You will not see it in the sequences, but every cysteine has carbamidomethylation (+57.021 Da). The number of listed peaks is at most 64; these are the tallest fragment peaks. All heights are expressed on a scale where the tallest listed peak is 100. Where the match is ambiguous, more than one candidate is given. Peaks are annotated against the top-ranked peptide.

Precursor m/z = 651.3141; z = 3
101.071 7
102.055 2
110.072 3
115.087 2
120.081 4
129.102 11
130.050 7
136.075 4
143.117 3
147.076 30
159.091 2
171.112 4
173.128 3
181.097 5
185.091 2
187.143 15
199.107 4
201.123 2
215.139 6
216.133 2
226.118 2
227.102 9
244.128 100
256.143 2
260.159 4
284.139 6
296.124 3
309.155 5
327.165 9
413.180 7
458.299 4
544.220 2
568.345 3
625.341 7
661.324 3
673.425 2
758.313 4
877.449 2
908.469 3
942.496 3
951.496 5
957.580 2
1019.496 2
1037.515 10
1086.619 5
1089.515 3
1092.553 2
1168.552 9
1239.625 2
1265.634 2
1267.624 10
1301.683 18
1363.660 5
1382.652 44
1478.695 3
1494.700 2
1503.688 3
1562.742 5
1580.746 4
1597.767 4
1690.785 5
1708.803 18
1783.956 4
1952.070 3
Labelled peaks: [(147.076, "y1"), (244.128, "y2"), (625.341, "b5"), (908.469, "b7"), (1037.515, "b8"), (1168.552, "b9"), (1267.624, "b10"), (1382.652, "b11"), (1580.746, "b13"), (1708.803, "b14"), (130.050, "y1-NH3"), (226.118, "y2-H2O"), (227.102, "y2-NH3"), (1019.496, "b8-H2O"), (1562.742, "b13-H2O"), (1690.785, "b14-H2O"), (1239.625, "a10"), (171.112, "internal-PT-CO"), (181.097, "internal-PT-H2O"), (199.107, "internal-PT"), (256.143, "internal-PW-CO"), (284.139, "internal-PW"), (309.155, "internal-PTQ-H2O"), (327.165, "internal-PTQ"), (413.180, "internal-EPW"), (544.220, "internal-PWEM"), (758.313, "internal-PWEMVD"), (101.071, "Q immonium"), (102.055, "E immonium"), (159.091, "W immonium")]
Candidate peptides:
1) KRNPEPWEMVDPTQPQ [0.99]
Modified residues: none | Formula: C85H130N24O27S | Taxon: Mus musculus | Precursor neutral mass: 1950.920 Da | Order not fixed by the main ion series: K1-E5, P6-W7, P12-T13

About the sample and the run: Sample from Mus musculus. FACS-sorted cells or tissue homogenised in 6 M guanidine HCl, 80% acetonitrile precipitation, HLB µElution SPE, reduction and alkylation; nano-flow LC-MS/MS on Q Exactive Plus, data-dependent acquisition, PEAKS identification. Sample preparation did not include digestion with a protease.